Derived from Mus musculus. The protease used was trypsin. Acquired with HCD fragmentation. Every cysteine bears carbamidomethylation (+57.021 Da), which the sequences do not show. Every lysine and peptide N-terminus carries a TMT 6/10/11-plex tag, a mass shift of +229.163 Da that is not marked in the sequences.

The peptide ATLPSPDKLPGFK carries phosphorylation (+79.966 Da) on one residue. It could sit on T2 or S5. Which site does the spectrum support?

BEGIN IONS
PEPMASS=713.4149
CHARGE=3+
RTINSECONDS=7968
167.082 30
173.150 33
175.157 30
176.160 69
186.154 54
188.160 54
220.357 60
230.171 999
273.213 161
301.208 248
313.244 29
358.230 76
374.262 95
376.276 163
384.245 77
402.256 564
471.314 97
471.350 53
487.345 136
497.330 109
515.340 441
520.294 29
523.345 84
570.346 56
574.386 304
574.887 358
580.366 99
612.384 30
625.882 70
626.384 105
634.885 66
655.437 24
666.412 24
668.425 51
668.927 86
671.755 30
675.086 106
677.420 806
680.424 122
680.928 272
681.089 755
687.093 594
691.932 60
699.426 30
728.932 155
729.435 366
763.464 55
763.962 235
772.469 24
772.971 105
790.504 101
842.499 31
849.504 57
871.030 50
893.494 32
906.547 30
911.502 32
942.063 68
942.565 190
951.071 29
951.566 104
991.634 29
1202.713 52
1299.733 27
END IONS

The position is S5, as in ATLPS(ph)PDKLPGFK. The ion evidence from b2+ at 402.256 and b3+ at 515.340 matches a modified S5 and not a modification on T2.

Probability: 0.99
Explained peaks:
- 376.276: y1+
- 523.345: y2+
- 580.366: y3+
- 677.420: y4+
- 790.504: y5+
- 574.386: y6++
- 680.424: y8++
- 301.208: b1+
- 402.256: b2+
- 515.340: b3+
- 763.464: y10-H3PO4++
- 384.245: b2-H2O+
- 497.330: b3-H2O+
- 893.494: b7-H3PO4+
- 625.882: b8-H3PO4++
- 273.213: a1+
- 374.262: a2+
- 487.345: a3+
- 570.346: internal PDK
- 230.171: cleaved tag
- 574.887: y6++ iso1
- 626.384: b8-H3PO4++ iso1